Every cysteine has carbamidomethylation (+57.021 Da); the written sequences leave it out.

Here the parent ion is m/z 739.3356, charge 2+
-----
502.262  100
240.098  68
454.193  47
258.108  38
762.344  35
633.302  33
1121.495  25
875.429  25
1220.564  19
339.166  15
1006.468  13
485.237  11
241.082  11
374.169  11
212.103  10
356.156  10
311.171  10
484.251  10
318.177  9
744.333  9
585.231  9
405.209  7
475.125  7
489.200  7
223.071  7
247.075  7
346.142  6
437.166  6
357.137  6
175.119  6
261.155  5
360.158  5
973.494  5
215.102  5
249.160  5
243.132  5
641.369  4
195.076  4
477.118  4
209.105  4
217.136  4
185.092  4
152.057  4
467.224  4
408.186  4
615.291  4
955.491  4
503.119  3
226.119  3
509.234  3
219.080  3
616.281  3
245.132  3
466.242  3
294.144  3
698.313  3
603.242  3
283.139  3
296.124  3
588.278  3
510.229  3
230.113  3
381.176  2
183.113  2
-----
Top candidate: EQVDMIEMPSGNK, 99%
Theoretical neutral mass: 1476.6589 Da
Precursor error: -1.5 ppm
Intensity explained: 81%
Bonds covered: 10 of 12
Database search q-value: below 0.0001
Protein match: Adenosylhomocysteinase (ahcY, Q5LLR0)
Protein positions: 353-365
Species: Ruegeria pomeroyi
Assigned peaks:
-----
502.262  100 <y5>
240.098  68 <b2-H2O>
454.193  47 <b4-H2O>
258.108  38 <b2>
762.344  35 <y7>
633.302  33 <y6>
1121.495  25 <y10>
875.429  25 <y8>
1220.564  19 <y11>
339.166  15 <b3-H2O>
1006.468  13 <y9>
485.237  11 <y5-NH3>
241.082  11 <b2-NH3>
374.169  11 <?>
212.103  10 <?>
356.156  10 <internal PSGN>
311.171  10 <?>
484.251  10 <y5-H2O>
318.177  9 <y3>
744.333  9 <y7-H2O>
585.231  9 <b5-H2O>
405.209  7 <y4>
475.125  7 <?>
489.200  7 <internal DMIE>
223.071  7 <?>
247.075  7 <internal DM>
346.142  6 <internal VDM>
437.166  6 <?>
357.137  6 <?>
175.119  6 <?>
261.155  5 <y2>
360.158  5 <internal DMI>
973.494  5 <?>
215.102  5 <internal VD>
249.160  5 <?>
243.132  5 <internal IE>
641.369  4 <?>
195.076  4 <?>
477.118  4 <?>
209.105  4 <?>
217.136  4 <internal MI-CO>
185.092  4 <internal PS>
152.057  4 <?>
467.224  4 <?>
408.186  4 <?>
615.291  4 <y6-H2O>
955.491  4 <?>
503.119  3 <?>
226.119  3 <?>
509.234  3 <?>
219.080  3 <internal DM-CO>
616.281  3 <y6-NH3>
245.132  3 <internal MI>
466.242  3 <?>
294.144  3 <?>
698.313  3 <b6-H2O>
603.242  3 <b5>
283.139  3 <?>
296.124  3 <?>
588.278  3 <?>
510.229  3 <?>
230.113  3 <a2>
381.176  2 <?>
183.113  2 <?>
-----

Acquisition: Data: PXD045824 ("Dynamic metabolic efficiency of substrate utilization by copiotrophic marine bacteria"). The study covers Alteromonas macleodii and Ruegeria pomeroyi DSS-3. Sample conditions: strain: DSS-3; material: cells; medium: glucose + acetate. Protease: trypsin. Tandem mass spectra were obtained on Orbitrap Fusion.